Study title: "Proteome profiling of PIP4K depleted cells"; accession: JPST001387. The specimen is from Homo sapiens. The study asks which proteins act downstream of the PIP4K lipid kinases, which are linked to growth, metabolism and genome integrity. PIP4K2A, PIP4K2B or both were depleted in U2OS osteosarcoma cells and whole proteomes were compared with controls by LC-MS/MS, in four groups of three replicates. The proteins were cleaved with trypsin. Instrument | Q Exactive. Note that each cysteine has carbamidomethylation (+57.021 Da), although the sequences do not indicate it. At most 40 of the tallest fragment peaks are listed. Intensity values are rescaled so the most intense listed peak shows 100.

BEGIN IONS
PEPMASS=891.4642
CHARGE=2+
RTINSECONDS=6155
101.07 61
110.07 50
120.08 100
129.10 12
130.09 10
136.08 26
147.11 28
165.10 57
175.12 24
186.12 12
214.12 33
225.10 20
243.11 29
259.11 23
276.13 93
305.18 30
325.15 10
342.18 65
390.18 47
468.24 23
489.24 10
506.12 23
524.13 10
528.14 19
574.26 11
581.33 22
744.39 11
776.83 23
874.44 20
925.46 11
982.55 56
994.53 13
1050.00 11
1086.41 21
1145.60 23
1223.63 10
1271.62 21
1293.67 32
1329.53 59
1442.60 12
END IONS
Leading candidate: FQNVADLHLYLYSAK 99%
Chemical formula: C84H124N20O23
Monoisotopic mass: 1780.9148 Da
Precursor error: -0.5 ppm
Bond coverage: 10 of 14
Protein's organism: Homo sapiens
Measured neutral mass: 1780.914 Da
Stretches of unproven order: F1-Q2, A5-L7, S13-A14
Explained peaks: [(120.08, "imm F"), (276.13, "b2"), (342.18, "internal QNV"), (101.07, "imm Q"), (110.07, "imm H"), (390.18, "b3"), (214.12, "internal NV"), (1293.67, "y11"), (305.18, "y3"), (243.11, "internal QN"), (147.11, "y1"), (136.08, "imm Y"), (468.24, "y4"), (259.11, "b2-NH3"), (581.33, "y5"), (994.53, "y8"), (186.12, "internal NV-CO"), (129.10, "y1-H2O"), (925.46, "b8"), (744.39, "y6"), (489.24, "b4"), (130.09, "y1-NH3")]